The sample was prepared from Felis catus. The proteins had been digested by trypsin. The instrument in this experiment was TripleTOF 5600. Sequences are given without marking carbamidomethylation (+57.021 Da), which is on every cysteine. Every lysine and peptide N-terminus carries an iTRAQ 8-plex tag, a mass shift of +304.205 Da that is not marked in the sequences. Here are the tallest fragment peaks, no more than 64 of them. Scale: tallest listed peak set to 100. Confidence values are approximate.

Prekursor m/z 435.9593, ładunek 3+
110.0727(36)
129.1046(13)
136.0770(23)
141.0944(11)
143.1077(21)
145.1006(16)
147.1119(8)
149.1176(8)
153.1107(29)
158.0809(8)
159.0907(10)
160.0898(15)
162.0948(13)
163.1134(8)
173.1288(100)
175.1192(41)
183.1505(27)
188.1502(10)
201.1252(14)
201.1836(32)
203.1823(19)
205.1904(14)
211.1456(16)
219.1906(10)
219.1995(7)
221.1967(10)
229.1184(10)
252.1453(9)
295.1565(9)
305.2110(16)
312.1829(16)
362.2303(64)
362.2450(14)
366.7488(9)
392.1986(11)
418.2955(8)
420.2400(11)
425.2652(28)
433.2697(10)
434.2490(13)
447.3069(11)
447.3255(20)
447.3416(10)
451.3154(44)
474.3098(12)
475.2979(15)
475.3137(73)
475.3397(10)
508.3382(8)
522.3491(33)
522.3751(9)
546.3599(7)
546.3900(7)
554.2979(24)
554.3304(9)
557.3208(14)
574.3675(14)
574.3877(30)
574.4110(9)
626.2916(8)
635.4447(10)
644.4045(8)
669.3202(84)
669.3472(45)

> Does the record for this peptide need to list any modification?
No reportable modification.

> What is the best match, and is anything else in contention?
GIVPLAK
Estimated confidence: near certain

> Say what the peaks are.
- 305.2110: whole tag
- 362.2303: b1
- 366.7488: y4^2
- 447.3255: a2
- 451.3154: y1
- 475.3137: b2
- 522.3491: y2
- 546.3900: a3
- 574.3877: b3
- 635.4447: y3

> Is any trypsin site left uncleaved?
No missed cleavages.

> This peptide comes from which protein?
Myosin XVIIIA (MYO18A, A0ABI8AK07), residues 585 to 591 (other genes whose proteins hold it: 1).

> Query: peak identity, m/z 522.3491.
The peak at m/z 522.3491 belongs to y2, i.e. the last 2 residues (AK), charge 1+.